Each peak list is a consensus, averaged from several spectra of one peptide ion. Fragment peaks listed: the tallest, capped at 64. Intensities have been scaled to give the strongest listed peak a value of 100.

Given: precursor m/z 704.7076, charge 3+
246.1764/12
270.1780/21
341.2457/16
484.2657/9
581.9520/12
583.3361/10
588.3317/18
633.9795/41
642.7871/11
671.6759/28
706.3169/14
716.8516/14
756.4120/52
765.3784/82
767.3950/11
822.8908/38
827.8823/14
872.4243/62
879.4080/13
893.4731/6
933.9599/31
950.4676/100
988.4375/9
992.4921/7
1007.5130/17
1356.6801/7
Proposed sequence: VLGVVDPHDSLSHPAGVADVK
Confidence: confident, 99%
PTMs: none | Chemical formula: C93H150N26O30 | Calculated monoisotopic mass: 2111.1011 Da | Explained intensity: 80% | Bond coverage: 11 of 20
Peaks accounted for: 246.1764 (y2); 270.1780 (b3); 583.3361 (b6); 588.3317 (y6); 633.9795 (y19³⁺); 671.6759 (y20³⁺); 716.8516 (y14²⁺); 756.4120 (y8); 765.3784 (y15²⁺); 822.8908 (y16²⁺); 872.4243 (y17²⁺); 893.4731 (y9); 933.9599 (b19²⁺); 950.4676 (y19²⁺); 1356.6801 (b13)

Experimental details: The material is from Zea mays. For these spectra the fragmentation method was CID.